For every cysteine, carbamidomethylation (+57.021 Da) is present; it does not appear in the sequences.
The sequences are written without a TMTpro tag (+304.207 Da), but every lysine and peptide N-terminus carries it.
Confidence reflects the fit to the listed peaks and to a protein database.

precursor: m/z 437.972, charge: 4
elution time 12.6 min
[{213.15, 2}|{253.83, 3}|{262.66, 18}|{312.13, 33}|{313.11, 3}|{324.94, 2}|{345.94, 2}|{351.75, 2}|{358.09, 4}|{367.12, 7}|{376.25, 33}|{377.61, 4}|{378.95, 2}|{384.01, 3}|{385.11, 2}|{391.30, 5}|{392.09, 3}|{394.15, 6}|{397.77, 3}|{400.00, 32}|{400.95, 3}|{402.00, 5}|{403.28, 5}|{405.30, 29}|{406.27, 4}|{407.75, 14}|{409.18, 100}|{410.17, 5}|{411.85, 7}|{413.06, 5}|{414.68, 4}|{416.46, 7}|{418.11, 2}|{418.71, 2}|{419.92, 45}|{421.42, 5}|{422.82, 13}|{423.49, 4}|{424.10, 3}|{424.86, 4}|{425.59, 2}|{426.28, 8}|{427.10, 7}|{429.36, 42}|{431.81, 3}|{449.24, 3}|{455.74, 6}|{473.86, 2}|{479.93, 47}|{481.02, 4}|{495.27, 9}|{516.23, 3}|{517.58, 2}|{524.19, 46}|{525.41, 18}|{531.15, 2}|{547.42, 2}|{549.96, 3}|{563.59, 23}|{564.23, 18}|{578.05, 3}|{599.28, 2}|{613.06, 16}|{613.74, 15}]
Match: SGEHHHHVPDHR - 0.99
Modified residues: only the fixed ones
Chemical formula: C68[13C]7H110N26[15N]2O21
Explained intensity: 45%
Cleavages seen: 4 of 11
From protein: Sarcoplasmic reticulum histidine-rich calcium-binding protein (HRC, P23327)
Species: Homo sapiens
Assigned peaks: 312.13 y2 | 524.19 y4 | 262.66 y4++ | 495.27 b6++ | 563.59 b7++ | 376.25 b7+++ | 613.06 b8++ | 479.93 b10+++ | 409.18 b8+++ or y3-H2O

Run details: Taxon: Homo sapiens. The digestion used trypsin. Fragmentation by CID; spectra measured on Orbitrap Fusion Lumos. Fragment masses are of low resolution, good to about 0.5 m/z.